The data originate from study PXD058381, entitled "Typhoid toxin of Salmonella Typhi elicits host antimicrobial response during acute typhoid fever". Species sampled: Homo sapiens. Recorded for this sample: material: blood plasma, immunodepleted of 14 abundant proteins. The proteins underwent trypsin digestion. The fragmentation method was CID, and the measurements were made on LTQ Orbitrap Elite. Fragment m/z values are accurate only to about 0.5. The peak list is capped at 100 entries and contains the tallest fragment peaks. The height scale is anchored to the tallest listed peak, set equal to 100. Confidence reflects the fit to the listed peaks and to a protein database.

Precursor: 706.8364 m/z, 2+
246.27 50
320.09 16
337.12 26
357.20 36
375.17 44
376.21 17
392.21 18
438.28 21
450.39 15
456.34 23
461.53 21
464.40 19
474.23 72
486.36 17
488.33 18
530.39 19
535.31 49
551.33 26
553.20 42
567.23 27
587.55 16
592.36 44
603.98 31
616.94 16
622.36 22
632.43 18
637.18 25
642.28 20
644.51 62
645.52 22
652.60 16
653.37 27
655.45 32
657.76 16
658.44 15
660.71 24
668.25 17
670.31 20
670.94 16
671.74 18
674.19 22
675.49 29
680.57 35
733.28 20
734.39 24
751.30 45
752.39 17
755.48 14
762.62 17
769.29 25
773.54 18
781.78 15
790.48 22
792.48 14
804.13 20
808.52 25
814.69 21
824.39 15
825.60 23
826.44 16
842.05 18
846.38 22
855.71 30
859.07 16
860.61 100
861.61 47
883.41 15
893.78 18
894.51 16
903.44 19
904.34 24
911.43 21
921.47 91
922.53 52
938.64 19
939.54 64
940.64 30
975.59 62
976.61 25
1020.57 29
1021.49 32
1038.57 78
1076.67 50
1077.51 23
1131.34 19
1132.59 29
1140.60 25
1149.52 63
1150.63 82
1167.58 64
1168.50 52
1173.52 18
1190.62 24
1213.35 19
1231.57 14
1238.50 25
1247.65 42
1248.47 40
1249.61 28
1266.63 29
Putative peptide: (+27.99)-HGNTDSEGIVEVK
Certainty: 0.90
Modifications: formylation on the N-terminus
Formula: C58H93N17O24
Monoisotopic mass: 1411.6579 Da
Cleavages seen: 12 of 12
Source protein: Complement factor I (CFI, P05156)
Position in protein: 118-130
Residues the ladder does not order: none
Explained peaks: y8 = 860.61, b9-H2O = 921.47, b10 = 1038.57, y4 = 474.23, b11 = 1167.58, b9 = 939.54, b11-H2O = 1149.52, y6 = 644.51, y9 = 975.59, b9-H2O+i = 922.53, b11+i = 1168.50, y10 = 1076.67, y2 = 246.27, b5-H2O = 535.31, y8+i = 861.61, b7-H2O = 751.30, y3 = 375.17, y12 = 1247.65, b5 = 553.20, y12+i = 1248.47, b9+i = 940.64, b10-H2O = 1020.57, b12 = 1266.63, b3 = 337.12, b7 = 769.29, y9+i = 976.61, y11 = 1190.62, y4-H2O = 456.34, y10+i = 1077.51, y6+i = 645.52, b6-H2O = 622.36, b4 = 438.28, y7 = 773.54, y9^2 = 488.33, b7-H2O+i = 752.39, y5 = 587.55, b3-NH3 = 320.09, y7-H2O = 755.48